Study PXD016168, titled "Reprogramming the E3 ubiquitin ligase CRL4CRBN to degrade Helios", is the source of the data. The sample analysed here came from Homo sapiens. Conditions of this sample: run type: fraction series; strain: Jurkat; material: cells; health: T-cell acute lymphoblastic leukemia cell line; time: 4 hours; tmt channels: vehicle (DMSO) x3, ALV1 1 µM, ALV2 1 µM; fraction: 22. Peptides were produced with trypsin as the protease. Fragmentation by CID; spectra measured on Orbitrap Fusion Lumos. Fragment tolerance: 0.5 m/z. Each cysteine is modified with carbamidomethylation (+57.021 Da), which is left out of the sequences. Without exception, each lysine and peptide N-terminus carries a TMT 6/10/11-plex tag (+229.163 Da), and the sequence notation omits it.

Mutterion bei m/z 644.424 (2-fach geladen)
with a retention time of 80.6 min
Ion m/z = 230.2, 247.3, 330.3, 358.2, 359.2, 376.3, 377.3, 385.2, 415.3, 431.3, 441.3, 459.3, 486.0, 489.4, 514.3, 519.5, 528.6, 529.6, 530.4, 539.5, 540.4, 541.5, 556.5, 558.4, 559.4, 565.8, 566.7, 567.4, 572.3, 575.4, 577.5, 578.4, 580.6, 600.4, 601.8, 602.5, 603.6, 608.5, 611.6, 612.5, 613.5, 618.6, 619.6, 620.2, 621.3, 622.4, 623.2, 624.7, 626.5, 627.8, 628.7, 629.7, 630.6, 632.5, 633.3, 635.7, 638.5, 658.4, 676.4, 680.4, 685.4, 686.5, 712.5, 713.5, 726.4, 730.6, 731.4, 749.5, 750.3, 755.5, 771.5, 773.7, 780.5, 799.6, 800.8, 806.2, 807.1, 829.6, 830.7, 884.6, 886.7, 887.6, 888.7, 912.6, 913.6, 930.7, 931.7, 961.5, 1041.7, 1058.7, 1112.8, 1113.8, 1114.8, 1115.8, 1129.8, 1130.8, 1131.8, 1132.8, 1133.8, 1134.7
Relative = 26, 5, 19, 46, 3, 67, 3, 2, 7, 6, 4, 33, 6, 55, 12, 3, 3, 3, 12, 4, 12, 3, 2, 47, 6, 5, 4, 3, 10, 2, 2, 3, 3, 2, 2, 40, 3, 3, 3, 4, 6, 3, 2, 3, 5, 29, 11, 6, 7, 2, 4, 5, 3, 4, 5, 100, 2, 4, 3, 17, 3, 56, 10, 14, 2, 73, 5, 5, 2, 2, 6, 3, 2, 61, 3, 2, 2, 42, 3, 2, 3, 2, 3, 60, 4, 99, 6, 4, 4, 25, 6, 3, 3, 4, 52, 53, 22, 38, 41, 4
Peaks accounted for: 330.3 = a1 | 358.2 = b1 | 359.2 = b1 13C | 376.3 = y1 | 377.3 = y1 13C | 431.3 = a2 | 441.3 = b2-H2O | 459.3 = b2 | 489.4 = y2 | 530.4 = a3 | 540.4 = b3-H2O | 541.5 = b3-H2O 13C | 558.4 = b3 | 559.4 = b3 13C | 602.5 = y3 | 603.6 = y3 13C | 635.7 = precursor-H2O^2 | 686.5 = b4 | 712.5 = y4-H2O | 713.5 = y4-NH3 | 730.6 = y4 | 731.4 = y4 13C | 799.6 = b5 | 829.6 = y5 | 830.7 = y5 13C | 912.6 = b6 | 930.7 = y6 | 931.7 = y6 13C
Possible peptides:
- QTVQLLK, probability 0.99
Monoisotopic mass: 1286.8328 Da
Intensity explained: 62%
Backbone bonds with an ion: 6 of 6
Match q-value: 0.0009
From protein: DEP domain-containing protein 1B (DEPDC1B, Q8WUY9)
Position in protein: 71-77
Protein's organism: Homo sapiens